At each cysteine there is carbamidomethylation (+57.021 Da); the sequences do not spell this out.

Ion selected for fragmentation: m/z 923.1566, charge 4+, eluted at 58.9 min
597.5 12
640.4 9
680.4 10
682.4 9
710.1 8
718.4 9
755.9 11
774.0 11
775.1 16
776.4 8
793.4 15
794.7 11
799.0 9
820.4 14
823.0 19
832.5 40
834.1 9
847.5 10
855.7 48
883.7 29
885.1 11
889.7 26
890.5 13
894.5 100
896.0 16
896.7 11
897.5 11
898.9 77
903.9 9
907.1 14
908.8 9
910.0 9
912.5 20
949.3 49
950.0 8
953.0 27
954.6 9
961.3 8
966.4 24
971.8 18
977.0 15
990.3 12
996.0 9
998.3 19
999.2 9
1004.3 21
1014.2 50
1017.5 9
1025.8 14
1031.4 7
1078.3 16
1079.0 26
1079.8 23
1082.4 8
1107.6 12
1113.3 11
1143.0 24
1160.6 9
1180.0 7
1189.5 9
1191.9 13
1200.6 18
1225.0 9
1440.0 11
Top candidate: NHTPMVINS(+79.97)DTDEEEEEEEEEVSAALTLAHLK
Conf.: moderate
Competing matches: NHTPMVINSDT(+79.97)DEEEEEEEEEVSAALTLAHLK - very weak; NHT(+79.97)PMVINSDTDEEEEEEEEEVSAALTLAHLK - very weak
These differ only in where the modification sits.
Protein match: Mediator of DNA damage checkpoint protein 1 (Mdc1, E9QK89)
Neutral mass: 3688.597 Da
Matched peaks for the leading candidate:
b6 680.4
y6 682.4
b7-NH3 776.4
b7 793.4
y15^2+ 820.4
b14^2+ 832.5
y16^2+ 885.1
parent-H3PO4^4+ 898.9
b16-H3PO4^2+ 912.5
y17^2+ 949.3
b16^2+ 961.3
b17-H3PO4^2+ 977.0
y18^2+ 1014.2
b17^2+ 1025.8
y19^2+ 1079.0
y20^2+ 1143.0
b10 1189.5
y21^2+ 1200.6

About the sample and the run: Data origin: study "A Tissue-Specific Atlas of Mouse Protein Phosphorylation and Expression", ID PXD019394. Organism(s): Mus musculus. Experimental condition: run type: fraction series; material: testis; extract: phosphopeptides, SCX-IMAC enrichment; fraction: 10. Protease: trypsin. Instrument = LTQ Orbitrap; fragmentation = CID. Expect fragment mass errors of up to 0.5 m/z.